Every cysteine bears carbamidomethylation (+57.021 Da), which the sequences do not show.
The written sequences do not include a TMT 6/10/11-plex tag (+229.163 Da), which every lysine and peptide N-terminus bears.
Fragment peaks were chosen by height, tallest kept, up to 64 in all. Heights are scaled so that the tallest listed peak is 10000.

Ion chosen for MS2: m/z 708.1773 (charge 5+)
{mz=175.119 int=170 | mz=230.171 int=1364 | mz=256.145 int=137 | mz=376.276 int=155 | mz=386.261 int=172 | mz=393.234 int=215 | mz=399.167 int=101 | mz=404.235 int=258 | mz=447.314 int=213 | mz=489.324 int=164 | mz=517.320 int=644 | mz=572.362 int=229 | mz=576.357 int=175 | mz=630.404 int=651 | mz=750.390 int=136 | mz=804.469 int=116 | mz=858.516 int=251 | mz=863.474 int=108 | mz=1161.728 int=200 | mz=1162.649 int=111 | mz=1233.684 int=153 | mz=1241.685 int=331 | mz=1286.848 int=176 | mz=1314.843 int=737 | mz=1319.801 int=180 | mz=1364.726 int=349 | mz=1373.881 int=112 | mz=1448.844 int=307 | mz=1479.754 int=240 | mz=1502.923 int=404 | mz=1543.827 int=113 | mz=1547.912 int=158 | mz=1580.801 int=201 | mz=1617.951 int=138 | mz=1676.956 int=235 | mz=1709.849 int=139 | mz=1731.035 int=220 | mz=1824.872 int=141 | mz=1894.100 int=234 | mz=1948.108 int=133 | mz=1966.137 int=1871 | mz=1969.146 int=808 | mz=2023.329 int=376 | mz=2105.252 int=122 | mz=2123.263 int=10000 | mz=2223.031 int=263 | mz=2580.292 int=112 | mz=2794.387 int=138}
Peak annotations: 175.119 (y1+), 1162.649 (y7+), 1233.684 (y8+), 1364.726 (y9+), 1479.754 (y10+), 1580.801 (y11+), 1709.849 (y12+), 1824.872 (y13+), 2223.031 (y16+), 2580.292 (y17+), 2794.387 (y19+), 404.235 (b2+), 517.320 (b3+), 630.404 (b4+), 858.516 (b6+), 1314.843 (b8+), 1543.827 (b21-NH3++), 489.324 (a3+), 1286.848 (a8+), 399.167 (int. PWD), 572.362 (int. DVK), 230.171 (whole tag)
Possible sequences:
1) SSILLDVKPWDDETDMAKLEECVR (confidence 0.99)
Formula: C146[13C]12H257N34[15N]3O49S2
Monoisotopic mass: 3535.8511 Da
Error: -0.3 ppm
Matched intensity: 28%
Backbone bonds with an ion: 15 of 23
Stretches of unproven order: S1-S2, P9-D11, K18-V23

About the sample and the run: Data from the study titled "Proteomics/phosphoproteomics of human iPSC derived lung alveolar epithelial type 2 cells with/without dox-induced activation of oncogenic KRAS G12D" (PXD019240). The sample was taken from Homo sapiens. Sample conditions: strain: iPSC line with NKX2-1 GFP and SFTPC tdTomato reporters; material: iPSC-derived alveolar epithelial type 2 cells; genotype: doxycycline-inducible KRAS G12D in AAVS1; extract: whole proteome; tmt mix: doxycycline vs vehicle. The proteins underwent trypsin digestion. Spectra were acquired on Q Exactive HF-X. Fragments with a clear isotope pattern were recalculated as singly charged ions.